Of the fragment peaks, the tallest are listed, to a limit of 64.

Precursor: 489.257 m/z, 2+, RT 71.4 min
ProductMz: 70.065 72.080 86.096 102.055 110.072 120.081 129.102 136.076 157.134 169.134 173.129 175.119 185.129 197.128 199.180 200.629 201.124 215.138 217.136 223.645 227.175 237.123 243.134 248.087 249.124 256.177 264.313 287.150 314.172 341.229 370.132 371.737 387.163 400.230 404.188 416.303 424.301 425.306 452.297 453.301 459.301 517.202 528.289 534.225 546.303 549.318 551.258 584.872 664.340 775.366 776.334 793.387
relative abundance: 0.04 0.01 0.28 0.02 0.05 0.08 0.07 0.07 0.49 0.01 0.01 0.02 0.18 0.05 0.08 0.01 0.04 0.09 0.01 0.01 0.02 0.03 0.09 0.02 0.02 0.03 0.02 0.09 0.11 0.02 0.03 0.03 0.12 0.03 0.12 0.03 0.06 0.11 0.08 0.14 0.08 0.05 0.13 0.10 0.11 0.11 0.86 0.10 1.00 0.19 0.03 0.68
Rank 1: ALELFRND (0.99)
Mods: none
Calculated monoisotopic mass: 976.4978 Da
Intensity explained: 73%
Bond coverage: 5 of 7
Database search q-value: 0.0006
Observed mass: 976.499 Da
Cleavage: one end was not made by the enzyme
Stretches of unproven order: A1-L2, N7-D8
Explained peaks: 248.087 (y2), 404.188 (y3), 551.258 (y4), 664.340 (y5), 793.387 (y6), 185.129 (b2), 314.172 (b3), 387.163 (y3-NH3), 534.225 (y4-NH3), 775.366 (y6-H2O), 157.134 (a2), 215.138 (int. LE-CO), 243.134 (int. LE), 546.303 (int. ELFR), 86.096 (imm(L/I)), 102.055 (imm(E)), 120.081 (imm(F))

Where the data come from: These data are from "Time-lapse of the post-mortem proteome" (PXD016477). The biological material was derived from Mus musculus. This study follows the proteome of the mouse mandible (dentary) through post-mortem time to see which cellular pathways persist or change after death. Dentaries from adult male mice kept at 21 °C after death were collected at 1, 3, 6, 24, 96, 168 and 720 h post-mortem, with three or four dentaries per time point, and compared by label-free spectral counting. Dentaries cleaned, crushed, HCl-demineralised; pellet resuspended in ammonium bicarbonate/DTT/urea, trypsin digested; nano-LC C18 120 min gradient on Q Exactive, DDA top-10, label-free spectral counting. The sample: strain: CBB6F1; material: mandible (dentary); genotype: wild type; treatment: post-mortem at 21 °C; time: 24 h post-mortem. Proteins were cut into peptides with trypsin. Spectrometer: Q Exactive.